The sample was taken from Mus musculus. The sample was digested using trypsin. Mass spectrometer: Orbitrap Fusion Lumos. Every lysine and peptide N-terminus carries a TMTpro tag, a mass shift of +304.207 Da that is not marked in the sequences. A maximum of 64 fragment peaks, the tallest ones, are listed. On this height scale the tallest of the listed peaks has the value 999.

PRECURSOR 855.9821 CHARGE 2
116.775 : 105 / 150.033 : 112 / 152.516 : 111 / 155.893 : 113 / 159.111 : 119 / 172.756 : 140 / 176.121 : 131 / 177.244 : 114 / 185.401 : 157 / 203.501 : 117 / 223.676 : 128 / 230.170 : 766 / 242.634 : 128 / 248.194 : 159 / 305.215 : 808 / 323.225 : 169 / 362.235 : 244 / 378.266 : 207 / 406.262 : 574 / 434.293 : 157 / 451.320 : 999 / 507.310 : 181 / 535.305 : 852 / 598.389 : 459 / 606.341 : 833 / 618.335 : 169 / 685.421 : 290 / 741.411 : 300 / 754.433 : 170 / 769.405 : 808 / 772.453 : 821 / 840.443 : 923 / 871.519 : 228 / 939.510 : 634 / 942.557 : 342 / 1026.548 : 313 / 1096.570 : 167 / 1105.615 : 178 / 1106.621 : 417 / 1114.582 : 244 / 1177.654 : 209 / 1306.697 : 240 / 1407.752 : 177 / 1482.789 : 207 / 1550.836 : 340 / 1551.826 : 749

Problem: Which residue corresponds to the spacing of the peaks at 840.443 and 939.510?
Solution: gap=99.067; residue=valine (V); residue mass=99.068

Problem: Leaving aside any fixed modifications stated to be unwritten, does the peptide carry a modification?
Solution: No reportable modification.

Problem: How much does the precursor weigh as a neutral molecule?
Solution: 1709.950 Da. Working: subtract the proton mass 1.00728 from the m/z, then multiply by 2.

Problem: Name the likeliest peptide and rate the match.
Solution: TEAYAVSSFK
P(correct): 99%
Lower-ranked matches: none close

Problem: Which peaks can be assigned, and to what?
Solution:
y1+	451.320
y2+	598.389
y3+	685.421
y4+	772.453
y5+	871.519
y6+	942.557
y7+	1105.615
b1+	406.262
b2+	535.305
b3+	606.341
b4+	769.405
b5+	840.443
b6+	939.510
b7+	1026.548
y1-NH3+	434.293
a1+	378.266
a2+	507.310
a4+	741.411
intact tag	305.215

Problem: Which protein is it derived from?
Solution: Titin (Ttn, A2ASS6), residues 34280 to 34289.